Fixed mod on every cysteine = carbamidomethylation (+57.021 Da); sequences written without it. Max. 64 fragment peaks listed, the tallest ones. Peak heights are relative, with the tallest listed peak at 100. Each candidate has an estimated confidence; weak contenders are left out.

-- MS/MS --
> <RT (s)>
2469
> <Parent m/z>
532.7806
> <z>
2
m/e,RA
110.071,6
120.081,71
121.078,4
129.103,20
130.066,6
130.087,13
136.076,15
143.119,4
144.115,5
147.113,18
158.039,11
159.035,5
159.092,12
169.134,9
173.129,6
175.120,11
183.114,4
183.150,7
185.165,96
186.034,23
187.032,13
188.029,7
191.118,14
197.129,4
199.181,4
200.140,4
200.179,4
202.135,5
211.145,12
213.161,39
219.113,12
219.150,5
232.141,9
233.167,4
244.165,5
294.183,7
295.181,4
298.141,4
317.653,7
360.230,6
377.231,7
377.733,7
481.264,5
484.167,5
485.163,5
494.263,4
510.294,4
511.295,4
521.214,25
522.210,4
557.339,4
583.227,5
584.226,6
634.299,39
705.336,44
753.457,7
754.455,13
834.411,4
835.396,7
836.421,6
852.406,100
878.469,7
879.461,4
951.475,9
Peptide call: LVFAICEGR
Assignment confidence: firm
Elemental formula: C47H77N13O13S
Mass error: -1.7 ppm
Explained intensity: 57%
Marked peaks:
175.120 → y1
232.141 → y2
521.214 → y4
634.299 → y5
317.653 → y5²⁺
705.336 → y6
852.406 → y7
951.475 → y8
213.161 → b2
360.230 → b3
185.165 → a2
191.118 → internal FA-CO
219.113 → internal FA
120.081 → immonium F

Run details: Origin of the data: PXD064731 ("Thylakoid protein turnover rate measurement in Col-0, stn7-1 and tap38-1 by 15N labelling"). The sample was prepared from Arabidopsis thaliana. Experimental condition: strain: Col-0; genotype: wild type; treatment: 15N metabolic labelling. Proteolytic enzyme: trypsin. Fragmentation by HCD; spectra measured on Orbitrap Exploris 240.